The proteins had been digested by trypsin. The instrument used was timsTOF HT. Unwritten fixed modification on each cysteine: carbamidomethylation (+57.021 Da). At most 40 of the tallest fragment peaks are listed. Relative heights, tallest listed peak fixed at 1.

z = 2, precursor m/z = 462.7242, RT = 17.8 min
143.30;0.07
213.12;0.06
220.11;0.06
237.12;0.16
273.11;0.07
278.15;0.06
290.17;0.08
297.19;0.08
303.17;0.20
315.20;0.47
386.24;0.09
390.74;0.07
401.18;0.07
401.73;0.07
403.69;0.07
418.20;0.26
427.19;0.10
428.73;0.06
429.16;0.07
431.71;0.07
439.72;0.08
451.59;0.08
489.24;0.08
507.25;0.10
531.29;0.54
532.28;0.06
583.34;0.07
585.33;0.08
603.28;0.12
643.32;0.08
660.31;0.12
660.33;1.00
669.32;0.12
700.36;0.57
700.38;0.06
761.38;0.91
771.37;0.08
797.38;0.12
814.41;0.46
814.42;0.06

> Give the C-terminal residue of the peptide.
It is arginine (R).

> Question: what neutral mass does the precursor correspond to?
First m/z − 1.00728, then × 2: 923.434 Da.

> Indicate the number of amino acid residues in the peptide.
7 amino acid residues.

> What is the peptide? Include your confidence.
YTEIQDR (prob. 0.95)

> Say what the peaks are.
237.12 a(2); 401.18 y(3)-NH3; 418.20 y(3); 489.24 b(4)-H2O; 507.25 b(4); 531.29 y(4); 643.32 y(5)-NH3; 660.33 y(5); 761.38 y(6)